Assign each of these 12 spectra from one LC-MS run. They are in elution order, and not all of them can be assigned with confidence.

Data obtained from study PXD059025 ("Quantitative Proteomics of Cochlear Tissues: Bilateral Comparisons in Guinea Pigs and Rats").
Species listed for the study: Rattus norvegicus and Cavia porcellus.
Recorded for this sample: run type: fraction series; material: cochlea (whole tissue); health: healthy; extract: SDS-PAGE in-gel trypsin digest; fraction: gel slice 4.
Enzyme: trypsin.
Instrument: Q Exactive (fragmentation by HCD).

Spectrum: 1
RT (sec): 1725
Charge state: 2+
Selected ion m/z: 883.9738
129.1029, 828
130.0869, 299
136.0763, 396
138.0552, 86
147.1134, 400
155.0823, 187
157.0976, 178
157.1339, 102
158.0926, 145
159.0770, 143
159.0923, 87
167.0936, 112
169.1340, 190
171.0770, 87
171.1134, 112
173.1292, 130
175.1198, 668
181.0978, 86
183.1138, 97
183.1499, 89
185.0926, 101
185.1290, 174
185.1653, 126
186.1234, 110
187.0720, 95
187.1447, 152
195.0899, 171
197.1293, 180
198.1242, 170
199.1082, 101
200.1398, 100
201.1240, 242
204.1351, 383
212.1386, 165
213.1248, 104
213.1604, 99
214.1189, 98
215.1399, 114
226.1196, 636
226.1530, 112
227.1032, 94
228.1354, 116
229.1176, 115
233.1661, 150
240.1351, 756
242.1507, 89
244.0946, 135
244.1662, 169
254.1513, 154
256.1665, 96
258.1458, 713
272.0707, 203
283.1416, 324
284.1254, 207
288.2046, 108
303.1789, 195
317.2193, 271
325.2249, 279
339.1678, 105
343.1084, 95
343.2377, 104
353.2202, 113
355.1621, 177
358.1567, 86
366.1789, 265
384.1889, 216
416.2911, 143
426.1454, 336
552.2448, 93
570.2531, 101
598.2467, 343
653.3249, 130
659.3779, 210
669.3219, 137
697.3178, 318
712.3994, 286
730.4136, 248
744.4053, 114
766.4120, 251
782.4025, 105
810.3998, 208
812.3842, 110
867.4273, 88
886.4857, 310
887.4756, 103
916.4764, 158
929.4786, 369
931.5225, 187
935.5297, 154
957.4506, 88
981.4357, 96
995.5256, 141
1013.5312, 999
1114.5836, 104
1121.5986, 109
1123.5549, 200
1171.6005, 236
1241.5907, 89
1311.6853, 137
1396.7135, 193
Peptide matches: no peptide assigned
Neutral mass: 1765.933 Da

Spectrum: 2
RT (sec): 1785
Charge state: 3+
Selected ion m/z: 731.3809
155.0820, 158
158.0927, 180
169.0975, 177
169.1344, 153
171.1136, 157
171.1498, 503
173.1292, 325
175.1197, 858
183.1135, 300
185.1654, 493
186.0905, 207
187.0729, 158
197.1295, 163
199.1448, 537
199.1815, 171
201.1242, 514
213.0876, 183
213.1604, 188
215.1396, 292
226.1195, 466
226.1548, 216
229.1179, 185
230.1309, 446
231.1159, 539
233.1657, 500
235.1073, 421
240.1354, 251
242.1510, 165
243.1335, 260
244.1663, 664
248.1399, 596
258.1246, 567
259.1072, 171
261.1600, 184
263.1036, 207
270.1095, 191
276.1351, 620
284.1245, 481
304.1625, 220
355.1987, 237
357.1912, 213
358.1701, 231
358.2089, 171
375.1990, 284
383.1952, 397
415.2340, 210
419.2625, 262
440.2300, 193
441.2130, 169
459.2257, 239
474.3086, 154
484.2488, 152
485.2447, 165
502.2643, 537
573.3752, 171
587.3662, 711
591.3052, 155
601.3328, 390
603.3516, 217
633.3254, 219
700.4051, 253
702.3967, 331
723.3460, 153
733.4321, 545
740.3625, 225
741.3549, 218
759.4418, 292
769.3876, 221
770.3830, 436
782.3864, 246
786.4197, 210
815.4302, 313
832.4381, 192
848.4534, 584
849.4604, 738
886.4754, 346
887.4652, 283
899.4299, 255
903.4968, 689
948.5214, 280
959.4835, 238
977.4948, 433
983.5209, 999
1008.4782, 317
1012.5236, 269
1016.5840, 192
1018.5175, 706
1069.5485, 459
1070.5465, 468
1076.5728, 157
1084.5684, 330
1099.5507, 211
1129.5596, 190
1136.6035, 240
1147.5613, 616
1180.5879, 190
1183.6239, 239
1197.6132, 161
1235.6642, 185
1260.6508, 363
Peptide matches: none found
Neutral mass: 2191.121 Da
Several fragments fit a peptide of similar m/z: QFVTPADVVSGNPK [z=2] - 244.1663 y2+; 276.1351 b2+; 358.2089 y3+; 502.2643 y5+; 601.3328 y6+; 815.4302 y8+; 983.5209 y10+; 1084.5684 y11+; 1183.6239 y12+

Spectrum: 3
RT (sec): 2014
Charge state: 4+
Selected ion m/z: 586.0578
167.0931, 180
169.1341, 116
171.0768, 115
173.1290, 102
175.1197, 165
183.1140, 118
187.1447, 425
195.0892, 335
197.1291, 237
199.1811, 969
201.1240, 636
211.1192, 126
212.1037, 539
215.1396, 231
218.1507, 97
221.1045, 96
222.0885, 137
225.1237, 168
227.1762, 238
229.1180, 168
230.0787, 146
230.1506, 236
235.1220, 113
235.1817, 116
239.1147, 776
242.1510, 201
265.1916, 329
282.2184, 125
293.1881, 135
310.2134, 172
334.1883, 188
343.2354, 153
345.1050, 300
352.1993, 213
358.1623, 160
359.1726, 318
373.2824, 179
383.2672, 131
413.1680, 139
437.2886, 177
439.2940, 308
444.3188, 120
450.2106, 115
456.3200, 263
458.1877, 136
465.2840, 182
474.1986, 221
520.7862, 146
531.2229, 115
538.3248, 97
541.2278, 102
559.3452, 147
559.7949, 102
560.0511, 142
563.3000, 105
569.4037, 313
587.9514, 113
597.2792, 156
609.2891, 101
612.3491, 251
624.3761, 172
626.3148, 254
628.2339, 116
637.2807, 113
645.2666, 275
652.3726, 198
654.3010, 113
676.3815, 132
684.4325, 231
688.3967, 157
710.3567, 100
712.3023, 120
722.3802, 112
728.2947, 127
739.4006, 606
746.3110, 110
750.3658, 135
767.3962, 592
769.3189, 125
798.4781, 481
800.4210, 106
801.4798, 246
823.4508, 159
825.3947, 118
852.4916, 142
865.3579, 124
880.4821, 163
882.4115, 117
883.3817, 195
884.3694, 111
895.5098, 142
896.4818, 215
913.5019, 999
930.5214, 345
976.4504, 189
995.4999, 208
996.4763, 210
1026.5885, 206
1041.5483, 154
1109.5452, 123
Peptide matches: not identified
Neutral mass: 2340.202 Da

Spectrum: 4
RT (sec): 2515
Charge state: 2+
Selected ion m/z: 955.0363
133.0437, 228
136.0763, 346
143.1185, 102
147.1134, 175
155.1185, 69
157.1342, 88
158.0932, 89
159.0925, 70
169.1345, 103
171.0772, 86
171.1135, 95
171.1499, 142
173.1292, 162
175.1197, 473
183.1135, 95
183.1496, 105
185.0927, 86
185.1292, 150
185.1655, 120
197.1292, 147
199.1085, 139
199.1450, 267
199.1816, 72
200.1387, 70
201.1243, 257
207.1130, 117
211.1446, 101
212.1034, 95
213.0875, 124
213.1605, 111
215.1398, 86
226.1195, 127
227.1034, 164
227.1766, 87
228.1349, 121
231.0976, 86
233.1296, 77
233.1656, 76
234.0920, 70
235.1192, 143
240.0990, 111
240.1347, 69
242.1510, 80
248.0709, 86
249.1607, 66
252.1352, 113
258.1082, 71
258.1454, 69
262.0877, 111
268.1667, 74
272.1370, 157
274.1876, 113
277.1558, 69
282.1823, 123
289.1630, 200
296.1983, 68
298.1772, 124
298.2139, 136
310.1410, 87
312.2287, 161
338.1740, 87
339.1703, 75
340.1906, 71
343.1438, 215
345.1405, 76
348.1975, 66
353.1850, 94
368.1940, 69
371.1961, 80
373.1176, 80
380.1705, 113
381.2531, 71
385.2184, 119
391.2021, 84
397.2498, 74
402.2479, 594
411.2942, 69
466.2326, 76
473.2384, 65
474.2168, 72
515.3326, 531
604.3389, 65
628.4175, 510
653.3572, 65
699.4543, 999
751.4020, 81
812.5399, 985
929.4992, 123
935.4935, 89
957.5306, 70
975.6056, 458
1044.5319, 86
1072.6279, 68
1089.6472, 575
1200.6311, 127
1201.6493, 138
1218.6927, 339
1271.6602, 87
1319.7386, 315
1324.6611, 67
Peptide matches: no peptide assigned
Neutral mass: 1908.058 Da

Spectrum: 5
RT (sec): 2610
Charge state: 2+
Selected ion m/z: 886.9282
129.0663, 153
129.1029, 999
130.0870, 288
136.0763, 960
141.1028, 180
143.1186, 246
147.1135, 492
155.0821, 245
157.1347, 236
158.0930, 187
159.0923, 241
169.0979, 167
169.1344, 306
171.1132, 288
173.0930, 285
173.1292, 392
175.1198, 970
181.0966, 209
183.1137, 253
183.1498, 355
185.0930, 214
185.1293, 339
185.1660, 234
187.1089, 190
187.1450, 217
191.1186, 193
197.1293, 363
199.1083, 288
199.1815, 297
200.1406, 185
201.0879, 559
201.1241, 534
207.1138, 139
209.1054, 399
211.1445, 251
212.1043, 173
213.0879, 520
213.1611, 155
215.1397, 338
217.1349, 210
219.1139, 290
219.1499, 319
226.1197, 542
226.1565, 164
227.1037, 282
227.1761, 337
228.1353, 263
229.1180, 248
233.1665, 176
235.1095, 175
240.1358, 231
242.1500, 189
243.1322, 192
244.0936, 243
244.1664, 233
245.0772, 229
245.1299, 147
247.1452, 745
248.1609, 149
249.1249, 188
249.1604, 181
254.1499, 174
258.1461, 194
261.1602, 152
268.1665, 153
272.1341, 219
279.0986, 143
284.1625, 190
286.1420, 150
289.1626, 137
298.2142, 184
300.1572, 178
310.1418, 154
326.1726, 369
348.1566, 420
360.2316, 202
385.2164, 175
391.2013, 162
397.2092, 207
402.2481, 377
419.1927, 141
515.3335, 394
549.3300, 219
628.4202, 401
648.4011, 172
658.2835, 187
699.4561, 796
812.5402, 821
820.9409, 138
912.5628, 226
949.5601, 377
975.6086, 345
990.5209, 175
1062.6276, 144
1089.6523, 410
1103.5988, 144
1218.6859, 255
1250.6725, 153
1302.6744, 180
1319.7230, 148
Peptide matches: no peptide assigned
Neutral mass: 1771.842 Da

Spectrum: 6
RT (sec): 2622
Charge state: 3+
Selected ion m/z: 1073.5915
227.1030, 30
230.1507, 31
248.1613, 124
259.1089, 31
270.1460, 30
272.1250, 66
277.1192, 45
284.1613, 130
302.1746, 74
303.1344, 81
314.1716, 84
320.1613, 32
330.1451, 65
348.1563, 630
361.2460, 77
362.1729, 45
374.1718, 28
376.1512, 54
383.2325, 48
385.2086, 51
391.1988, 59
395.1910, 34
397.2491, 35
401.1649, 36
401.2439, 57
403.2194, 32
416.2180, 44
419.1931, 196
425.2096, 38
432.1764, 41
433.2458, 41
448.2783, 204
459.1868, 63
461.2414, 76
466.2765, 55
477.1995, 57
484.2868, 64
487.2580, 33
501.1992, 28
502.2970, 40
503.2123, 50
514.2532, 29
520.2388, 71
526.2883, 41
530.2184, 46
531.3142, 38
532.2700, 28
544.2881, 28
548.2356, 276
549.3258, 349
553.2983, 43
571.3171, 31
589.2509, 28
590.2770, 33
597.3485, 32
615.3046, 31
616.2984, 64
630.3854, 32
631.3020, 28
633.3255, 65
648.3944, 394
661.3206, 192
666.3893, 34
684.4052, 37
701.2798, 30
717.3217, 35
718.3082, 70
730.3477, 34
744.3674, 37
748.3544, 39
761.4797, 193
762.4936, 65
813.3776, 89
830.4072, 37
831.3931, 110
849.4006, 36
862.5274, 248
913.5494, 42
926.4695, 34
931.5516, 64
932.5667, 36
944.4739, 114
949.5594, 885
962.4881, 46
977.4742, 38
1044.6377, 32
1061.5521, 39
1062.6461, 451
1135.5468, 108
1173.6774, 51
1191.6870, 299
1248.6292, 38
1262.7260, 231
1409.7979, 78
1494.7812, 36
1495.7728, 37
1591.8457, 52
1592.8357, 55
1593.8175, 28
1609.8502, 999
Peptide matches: unknown
Neutral mass: 3217.753 Da

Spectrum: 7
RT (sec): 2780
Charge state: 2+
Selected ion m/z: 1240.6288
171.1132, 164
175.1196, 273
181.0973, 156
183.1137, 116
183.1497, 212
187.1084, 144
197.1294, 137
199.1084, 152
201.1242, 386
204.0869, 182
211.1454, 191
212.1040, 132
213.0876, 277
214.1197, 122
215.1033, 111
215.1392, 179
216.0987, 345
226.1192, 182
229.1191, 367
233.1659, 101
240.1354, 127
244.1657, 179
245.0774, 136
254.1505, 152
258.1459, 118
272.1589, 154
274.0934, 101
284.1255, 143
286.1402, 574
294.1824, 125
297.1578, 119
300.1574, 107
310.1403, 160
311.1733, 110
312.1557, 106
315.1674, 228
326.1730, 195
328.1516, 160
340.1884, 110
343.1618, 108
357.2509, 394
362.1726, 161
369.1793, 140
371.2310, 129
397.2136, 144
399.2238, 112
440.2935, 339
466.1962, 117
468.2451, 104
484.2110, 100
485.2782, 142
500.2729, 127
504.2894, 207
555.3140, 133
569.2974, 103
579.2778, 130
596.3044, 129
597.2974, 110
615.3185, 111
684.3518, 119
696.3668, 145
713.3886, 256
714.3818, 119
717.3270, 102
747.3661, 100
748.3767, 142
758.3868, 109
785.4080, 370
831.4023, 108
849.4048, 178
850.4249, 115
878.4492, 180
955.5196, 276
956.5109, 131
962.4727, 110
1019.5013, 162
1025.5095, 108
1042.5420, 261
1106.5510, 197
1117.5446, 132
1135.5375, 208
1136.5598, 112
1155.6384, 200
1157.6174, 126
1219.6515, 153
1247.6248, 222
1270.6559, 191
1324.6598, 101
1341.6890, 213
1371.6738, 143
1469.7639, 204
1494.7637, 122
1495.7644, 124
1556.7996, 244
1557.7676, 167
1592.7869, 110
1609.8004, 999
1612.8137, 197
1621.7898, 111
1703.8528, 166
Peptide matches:
1. DLGITNVFSGAADLSGITEDM[+15.9949]PLK (0.90)
Formula: C107H174N26O39S | Mass error: +11.2 ppm | Backbone bonds with an ion: 11 of 23 | Species: Cavia porcellus | Neutral mass: 2479.243 Da
Interpreted peaks: 201.1242 a2+; 216.0987 internal-SGA; 229.1191 b2+; 254.1505 internal-GIT-H2O; 258.1459 a3+; 272.1589 internal-GIT; 286.1402 b3+; 297.1578 internal-TNV-H2O; 300.1574 internal-ADL; 315.1674 internal-TNV; 357.2509 y3+; 371.2310 a4+; 399.2238 b4+; 500.2729 b5+; 504.2894 y4+; 555.3140 y5-CH4SO+; 596.3044 b6-H2O+; 597.2974 b6-NH3+; 696.3668 b7-NH3+; 713.3886 b7+; 785.4080 y7-CH4SO+; 831.4023 y7-H2O+; 849.4048 y7+; 962.4727 y8+; 1019.5013 y9+; 1042.5420 y10-CH4SO+; 1106.5510 y10+; 1117.5446 y22-H2O++; 1270.6559 y12-CH4SO+; 1341.6890 y13-CH4SO+; 1703.8528 y17-CH4SO+

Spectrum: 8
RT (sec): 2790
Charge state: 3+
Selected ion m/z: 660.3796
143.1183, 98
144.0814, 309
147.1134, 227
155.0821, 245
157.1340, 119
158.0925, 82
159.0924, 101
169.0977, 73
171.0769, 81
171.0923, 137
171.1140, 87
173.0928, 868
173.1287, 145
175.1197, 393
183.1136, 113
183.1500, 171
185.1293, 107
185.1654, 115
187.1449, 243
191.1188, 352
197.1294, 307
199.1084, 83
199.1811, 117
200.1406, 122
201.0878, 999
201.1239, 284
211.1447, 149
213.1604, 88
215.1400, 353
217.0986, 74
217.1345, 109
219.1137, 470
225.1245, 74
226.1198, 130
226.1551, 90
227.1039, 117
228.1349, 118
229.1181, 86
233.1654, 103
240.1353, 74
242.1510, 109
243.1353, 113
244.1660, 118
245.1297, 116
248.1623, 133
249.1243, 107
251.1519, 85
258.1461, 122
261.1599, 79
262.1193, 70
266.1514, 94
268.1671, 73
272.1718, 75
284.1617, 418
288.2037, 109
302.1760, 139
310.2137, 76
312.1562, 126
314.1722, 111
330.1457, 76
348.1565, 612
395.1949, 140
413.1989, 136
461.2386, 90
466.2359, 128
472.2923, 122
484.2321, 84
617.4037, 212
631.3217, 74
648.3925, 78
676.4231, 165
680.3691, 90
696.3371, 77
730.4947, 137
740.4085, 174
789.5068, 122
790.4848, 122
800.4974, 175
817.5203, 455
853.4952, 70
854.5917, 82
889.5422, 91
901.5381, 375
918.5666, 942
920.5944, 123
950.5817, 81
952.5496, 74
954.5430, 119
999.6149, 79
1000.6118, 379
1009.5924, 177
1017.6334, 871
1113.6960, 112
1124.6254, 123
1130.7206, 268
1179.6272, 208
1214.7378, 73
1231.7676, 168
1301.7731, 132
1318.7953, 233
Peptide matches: no peptide assigned
Neutral mass: 1978.117 Da

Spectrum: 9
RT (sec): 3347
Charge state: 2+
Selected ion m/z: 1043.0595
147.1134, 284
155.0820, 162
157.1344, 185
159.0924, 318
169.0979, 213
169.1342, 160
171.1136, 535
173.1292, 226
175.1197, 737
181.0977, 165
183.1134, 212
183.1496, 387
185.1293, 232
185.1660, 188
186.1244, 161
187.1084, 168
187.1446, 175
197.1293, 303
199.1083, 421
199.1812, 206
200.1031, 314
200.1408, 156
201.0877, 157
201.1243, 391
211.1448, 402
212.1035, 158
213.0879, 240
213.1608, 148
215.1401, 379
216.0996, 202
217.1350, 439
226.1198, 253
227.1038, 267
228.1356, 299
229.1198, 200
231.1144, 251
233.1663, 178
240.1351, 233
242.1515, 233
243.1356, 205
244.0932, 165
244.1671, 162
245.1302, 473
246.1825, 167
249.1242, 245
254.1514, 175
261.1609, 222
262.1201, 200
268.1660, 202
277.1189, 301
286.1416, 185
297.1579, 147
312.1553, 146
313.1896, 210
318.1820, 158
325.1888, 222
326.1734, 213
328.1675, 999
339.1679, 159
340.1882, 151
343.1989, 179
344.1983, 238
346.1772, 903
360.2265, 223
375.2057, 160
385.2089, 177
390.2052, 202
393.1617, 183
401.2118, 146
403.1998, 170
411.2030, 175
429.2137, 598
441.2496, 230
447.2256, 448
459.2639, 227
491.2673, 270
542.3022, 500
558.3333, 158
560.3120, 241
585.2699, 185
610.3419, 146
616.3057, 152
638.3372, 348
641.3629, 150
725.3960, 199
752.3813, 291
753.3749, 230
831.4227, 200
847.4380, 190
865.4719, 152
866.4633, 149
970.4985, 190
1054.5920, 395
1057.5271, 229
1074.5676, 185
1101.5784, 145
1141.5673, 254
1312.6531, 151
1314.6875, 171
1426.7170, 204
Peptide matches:
1. TPFTLVGDIFELNFMNVK (0.90)
Formula: C98H149N21O27S | Mass error: +18.8 ppm | Backbone bonds with an ion: 14 of 17 | Species: Cavia porcellus | Neutral mass: 2084.104 Da
Interpreted peaks: 147.1134 y1+; 171.1136 a2+; 181.0977 b2-H2O+; 199.1083 b2+; 246.1825 y2+; 286.1416 internal-GDI; 318.1820 a3+; 328.1675 b3-H2O+; 343.1989 y3-NH3+; 346.1772 b3+; 360.2265 y3+; 375.2057 internal-LNF; 385.2089 internal-LVGD; 390.2052 internal-IFE; 393.1617 internal-NFM; 429.2137 b4-H2O+; 447.2256 b4+; 459.2639 internal-PFTL; 491.2673 y4+; 542.3022 b5-H2O+; 558.3333 internal-PFTLV; 560.3120 b5+; 638.3372 y5+; 641.3629 b6-H2O+; 752.3813 y6+; 831.4227 b8+; 865.4719 y7+; 1141.5673 y9+; 1426.7170 y12+

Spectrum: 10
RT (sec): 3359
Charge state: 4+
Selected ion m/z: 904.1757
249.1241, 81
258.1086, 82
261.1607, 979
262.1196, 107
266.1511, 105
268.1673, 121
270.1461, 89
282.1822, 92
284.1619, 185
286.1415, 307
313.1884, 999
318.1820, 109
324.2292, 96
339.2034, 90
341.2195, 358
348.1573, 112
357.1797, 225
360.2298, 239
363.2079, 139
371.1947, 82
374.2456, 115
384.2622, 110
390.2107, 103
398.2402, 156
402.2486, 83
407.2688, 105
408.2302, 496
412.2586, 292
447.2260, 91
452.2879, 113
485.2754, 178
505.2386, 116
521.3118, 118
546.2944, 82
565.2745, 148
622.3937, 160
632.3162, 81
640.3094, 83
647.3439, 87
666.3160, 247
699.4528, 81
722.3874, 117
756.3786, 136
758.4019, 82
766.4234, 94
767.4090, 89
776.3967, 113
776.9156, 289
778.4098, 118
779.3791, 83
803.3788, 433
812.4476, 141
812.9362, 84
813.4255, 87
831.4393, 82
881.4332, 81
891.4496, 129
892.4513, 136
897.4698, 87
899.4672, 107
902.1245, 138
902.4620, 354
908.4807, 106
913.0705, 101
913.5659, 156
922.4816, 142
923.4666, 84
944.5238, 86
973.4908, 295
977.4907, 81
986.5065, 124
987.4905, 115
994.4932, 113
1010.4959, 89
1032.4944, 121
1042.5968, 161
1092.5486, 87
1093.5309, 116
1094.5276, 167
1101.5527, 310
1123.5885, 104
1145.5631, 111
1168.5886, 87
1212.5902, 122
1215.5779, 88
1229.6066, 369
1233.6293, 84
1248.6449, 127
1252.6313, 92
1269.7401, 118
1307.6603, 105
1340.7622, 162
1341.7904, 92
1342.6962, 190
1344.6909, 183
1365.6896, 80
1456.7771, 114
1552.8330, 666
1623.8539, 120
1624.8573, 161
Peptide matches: unassigned
Neutral mass: 3612.674 Da

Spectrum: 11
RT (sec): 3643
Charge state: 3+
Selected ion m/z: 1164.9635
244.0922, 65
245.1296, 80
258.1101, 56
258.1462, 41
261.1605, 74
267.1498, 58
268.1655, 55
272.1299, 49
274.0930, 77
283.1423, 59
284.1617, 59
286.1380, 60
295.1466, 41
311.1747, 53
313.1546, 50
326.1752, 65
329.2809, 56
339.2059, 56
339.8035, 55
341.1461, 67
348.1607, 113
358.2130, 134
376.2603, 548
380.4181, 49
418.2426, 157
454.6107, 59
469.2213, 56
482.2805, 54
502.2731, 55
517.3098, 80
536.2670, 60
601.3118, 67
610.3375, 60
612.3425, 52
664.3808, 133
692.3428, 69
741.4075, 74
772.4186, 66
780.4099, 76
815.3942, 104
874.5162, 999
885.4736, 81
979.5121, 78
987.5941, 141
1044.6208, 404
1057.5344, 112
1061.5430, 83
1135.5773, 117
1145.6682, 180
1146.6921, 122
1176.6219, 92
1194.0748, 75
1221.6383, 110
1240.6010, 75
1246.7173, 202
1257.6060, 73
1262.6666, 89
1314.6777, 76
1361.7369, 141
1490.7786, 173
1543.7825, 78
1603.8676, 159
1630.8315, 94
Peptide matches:
1. M[+15.9949]SLSSFSVNRPFLFFILEDTTGLPLFVGSVR (0.90)
Formula: C163H250N38O45S | Mass error: +15.0 ppm | Backbone bonds with an ion: 13 of 30 | Species: Cavia porcellus | Neutral mass: 3491.869 Da
Interpreted peaks: 245.1296 internal-PF; 261.1605 internal-FL; 267.1498 internal-FF-CO; 268.1655 internal-GLP; 284.1617 b3-CH4SO+; 295.1466 internal-FF; 348.1607 b3+; 358.2130 internal-PFL; 418.2426 y4+; 517.3098 y5+; 664.3808 y6+; 815.3942 b14++; 874.5162 y8+; 987.5941 y9+; 1044.6208 y10+; 1057.5344 b18-H2O++; 1061.5430 b10-CH4SO+; 1145.6682 y11+; 1246.7173 y12+; 1361.7369 y13+; 1490.7786 y14+; 1603.8676 y15+

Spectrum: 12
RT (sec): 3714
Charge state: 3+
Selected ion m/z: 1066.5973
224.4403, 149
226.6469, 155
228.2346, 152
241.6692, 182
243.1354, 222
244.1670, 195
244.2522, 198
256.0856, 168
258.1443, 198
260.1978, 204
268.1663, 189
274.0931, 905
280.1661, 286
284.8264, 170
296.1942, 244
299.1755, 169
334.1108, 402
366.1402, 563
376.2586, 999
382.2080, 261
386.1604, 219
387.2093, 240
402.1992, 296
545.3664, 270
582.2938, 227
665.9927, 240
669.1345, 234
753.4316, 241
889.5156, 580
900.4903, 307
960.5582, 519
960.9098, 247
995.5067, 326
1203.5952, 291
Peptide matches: no peptide assigned
Neutral mass: 3196.770 Da